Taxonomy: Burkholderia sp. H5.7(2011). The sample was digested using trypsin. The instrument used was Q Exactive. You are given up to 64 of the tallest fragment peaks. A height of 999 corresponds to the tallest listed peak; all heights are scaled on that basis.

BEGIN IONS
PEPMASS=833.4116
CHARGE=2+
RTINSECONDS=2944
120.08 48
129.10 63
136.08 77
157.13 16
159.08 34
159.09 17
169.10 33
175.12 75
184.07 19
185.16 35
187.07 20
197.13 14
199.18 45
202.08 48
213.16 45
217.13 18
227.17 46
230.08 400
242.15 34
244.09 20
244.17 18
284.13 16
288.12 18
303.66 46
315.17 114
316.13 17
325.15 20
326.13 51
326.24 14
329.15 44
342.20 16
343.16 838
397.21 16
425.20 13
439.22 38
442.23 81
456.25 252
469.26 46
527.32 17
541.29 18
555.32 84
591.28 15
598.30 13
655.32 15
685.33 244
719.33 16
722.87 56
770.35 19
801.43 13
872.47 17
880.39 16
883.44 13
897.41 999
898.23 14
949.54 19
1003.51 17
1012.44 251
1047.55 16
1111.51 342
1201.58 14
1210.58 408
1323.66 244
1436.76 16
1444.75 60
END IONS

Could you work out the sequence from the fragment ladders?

The 2+ precursor at m/z 833.4116 corresponds to a neutral mass of 1664.809 Da.

y ions read from the C-terminal end; the starting point is water plus a proton (19.018):
y1 175.12: +156.10 = R
y3 469.26: +294.14 = a gap consistent with F + F
y4 598.30: +129.04 = E
y5 685.33: +87.03 = S
y7 897.41: +212.08 = tentatively D + P, order unknown
y8 1012.44: +115.03 = D
y9 1111.51: +99.07 = V
y10 1210.58: +99.07 = V
y11 1323.66: +113.08 = L/I
Going from the last y ion to the whole peptide (MH+): 342.16 = an unresolved gap

b ions read from the N-terminal end; the starting point is a proton (1.007):
b2 230.08: +229.07 = tentatively D + N, order unknown
b3 343.16: +113.08 = L/I
b4 456.25: +113.09 = L/I
b5 555.32: +99.07 = V

Sequence with mass gaps: [229.07 Da]LLVVD[212.08 Da]SE[294.14 Da]R. Any L could be I.

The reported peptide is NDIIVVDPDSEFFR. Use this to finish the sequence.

ND weighs 229.070, for the gap of 229.07.
PD weighs 212.080, for the gap of 212.08.
FF weighs 294.137, for the gap of 294.14.
Whole peptide: calculated 1664.805 Da, measured 1664.809.

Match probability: 0.99
Labelled peaks:
- immonium F, 120.08
- y1+, 175.12
- internal-IV-CO, 185.16
- internal-II-CO, 199.18
- a2+, 202.08
- internal-IV, 213.16
- internal-II, 227.17
- b2+, 230.08
- a3+, 315.17
- b3-H2O+, 325.15
- b3-NH3+, 326.13
- internal-IIV, 326.24
- internal-DII, 342.20
- b3+, 343.16
- b4-NH3+, 439.22
- b4+, 456.25
- y3+, 469.26
- a5+, 527.32
- b5+, 555.32
- y4+, 598.30
- y5+, 685.33
- y7-NH3+, 880.39
- y7+, 897.41
- y8+, 1012.44
- y9+, 1111.51
- y10+, 1210.58
- y11+, 1323.66